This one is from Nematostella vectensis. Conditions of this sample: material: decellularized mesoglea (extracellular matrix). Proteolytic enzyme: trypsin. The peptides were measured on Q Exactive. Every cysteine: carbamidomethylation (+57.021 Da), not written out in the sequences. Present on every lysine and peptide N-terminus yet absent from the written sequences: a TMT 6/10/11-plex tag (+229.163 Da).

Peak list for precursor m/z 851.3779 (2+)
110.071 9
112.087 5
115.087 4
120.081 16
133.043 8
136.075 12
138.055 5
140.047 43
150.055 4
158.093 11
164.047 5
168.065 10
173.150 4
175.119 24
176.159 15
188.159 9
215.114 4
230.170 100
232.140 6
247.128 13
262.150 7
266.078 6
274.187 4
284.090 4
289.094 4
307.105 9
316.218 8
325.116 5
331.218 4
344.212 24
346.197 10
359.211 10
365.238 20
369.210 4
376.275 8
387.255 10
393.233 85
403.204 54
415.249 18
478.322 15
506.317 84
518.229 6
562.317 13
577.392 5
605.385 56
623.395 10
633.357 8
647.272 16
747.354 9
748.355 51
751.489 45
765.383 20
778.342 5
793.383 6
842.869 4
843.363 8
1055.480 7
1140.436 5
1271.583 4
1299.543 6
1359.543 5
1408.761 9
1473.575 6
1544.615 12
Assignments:
m/z 175.119: y1+ +R
m/z 232.140: y2+ +G
m/z 403.204: y4+ +GN
m/z 518.229: y5+ +D
m/z 647.272: y6+ +E
m/z 1140.436: y10+
m/z 344.212: b1+ +N
m/z 415.249: b2+ +A
m/z 562.317: b3+ +F
m/z 633.357: b4+ +A
m/z 793.383: b5+ +C
m/z 1055.480: b7+ +FD
m/z 1299.543: b9+ +ED
m/z 158.093: y1-NH3+
m/z 215.114: y2-NH3+
m/z 316.218: a1+
m/z 387.255: a2+
m/z 842.869: parent-NH3++
m/z 112.087: imm R-NH3
m/z 120.081: imm F
m/z 133.043: imm C(cam)
m/z 230.170: tag ion
Top candidate: NAFACFDEDGNGR - 99%
Explained intensity: 35%
Bond coverage: 10 of 12
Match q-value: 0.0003
Organism: Nematostella vectensis
Neutral mass: 1700.741 Da
Order taken from the database: F6-D7, G10-N11